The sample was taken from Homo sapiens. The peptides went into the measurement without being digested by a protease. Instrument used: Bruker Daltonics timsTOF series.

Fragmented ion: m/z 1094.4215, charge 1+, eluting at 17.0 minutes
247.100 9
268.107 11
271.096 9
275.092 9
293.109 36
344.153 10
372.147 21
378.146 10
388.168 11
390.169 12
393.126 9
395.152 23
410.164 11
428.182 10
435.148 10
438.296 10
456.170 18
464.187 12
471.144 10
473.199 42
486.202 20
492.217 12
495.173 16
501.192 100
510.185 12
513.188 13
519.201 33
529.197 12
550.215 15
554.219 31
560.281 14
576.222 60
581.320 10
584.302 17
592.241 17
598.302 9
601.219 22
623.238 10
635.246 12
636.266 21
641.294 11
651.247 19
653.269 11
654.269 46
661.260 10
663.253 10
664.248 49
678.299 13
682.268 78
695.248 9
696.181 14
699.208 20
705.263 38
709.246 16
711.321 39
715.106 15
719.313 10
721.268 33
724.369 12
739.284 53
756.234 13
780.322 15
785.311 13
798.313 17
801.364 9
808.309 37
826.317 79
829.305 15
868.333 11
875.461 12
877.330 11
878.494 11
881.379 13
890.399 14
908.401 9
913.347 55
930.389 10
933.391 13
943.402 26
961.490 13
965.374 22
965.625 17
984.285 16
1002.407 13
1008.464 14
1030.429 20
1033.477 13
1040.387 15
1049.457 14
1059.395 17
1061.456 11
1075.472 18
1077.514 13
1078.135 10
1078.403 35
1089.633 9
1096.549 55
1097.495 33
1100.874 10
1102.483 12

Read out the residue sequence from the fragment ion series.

The neutral mass is 1093.414 Da for the 1+ precursor at m/z 1094.4215.

y ladder (C-terminus first), start = water + proton (19.018):
y(n) 576.222: +557.204 = a gap of unknown composition
y(n) 705.263: +129.041 = E
y(n) 868.333: +163.070 = Y
y(n) 965.374: +97.041 = P
From the last y ion up to MH+: 129.05 = E

From the N-terminus, the b series, with one proton (1.007) as its origin:
b(n) 519.201: +518.194 = a gap of unknown composition
b(n) 682.268: +163.067 = Y
b(n) 739.284: +57.016 = G
b(n) 826.317: +87.033 = S
b(n) 913.347: +87.030 = S
From the end of the b ladder to the whole peptide (MH+, less water): 163.06 = Y

The assignment is EPYEYGSSY, and calculation gives its mass as 1093.424 Da.

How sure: 99%
Assignments: 395.15 y4-H2O, 456.17 int. YEY, 501.19 b4-H2O, 513.19 int. YEYG, 519.20 b4, 576.22 y5, 654.27 a5, 664.25 b5-H2O, 682.27 b5, 705.26 y6, 721.27 b6-H2O, 739.28 b6, 798.31 a7, 808.31 b7-H2O, 826.32 b7, 868.33 y7, 913.35 b8, 965.37 y8